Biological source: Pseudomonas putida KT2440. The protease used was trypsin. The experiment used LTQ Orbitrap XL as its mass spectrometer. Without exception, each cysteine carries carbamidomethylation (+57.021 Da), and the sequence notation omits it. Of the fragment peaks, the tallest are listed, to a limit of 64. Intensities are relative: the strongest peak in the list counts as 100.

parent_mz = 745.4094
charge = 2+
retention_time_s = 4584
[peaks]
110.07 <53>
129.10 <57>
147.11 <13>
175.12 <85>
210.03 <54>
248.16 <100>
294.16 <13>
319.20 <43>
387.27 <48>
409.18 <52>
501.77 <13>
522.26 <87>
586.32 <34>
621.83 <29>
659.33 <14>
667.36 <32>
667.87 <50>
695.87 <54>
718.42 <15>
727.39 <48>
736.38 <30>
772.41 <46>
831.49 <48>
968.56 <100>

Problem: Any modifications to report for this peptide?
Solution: None to report.

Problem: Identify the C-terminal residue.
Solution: The residue is lysine (K).

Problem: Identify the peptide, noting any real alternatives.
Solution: VGHDLHLAASVAATK - 99%

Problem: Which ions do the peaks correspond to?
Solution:
mz,ion
110.07,H immonium
129.10,a2+
147.11,y1+
248.16,y2+
294.16,b3+
319.20,y3+
409.18,b4+
522.26,b5+
586.32,b12++
621.83,b13++
659.33,b6+
667.36,y13++
695.87,y14++
718.42,y8+
772.41,b7+
831.49,y9+
968.56,y10+

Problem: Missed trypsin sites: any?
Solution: The peptide contains none.

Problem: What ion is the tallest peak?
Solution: At m/z 248.16 the ion is y2+, which denotes the last 2 residues (TK), charge 1+.

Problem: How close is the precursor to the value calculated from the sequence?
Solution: The mass error is -0.4 ppm, as the calculated m/z is 745.4097.

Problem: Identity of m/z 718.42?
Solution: The ion at m/z 718.42 is y8+, corresponding to the last 8 residues (AASVAATK), charge 1+.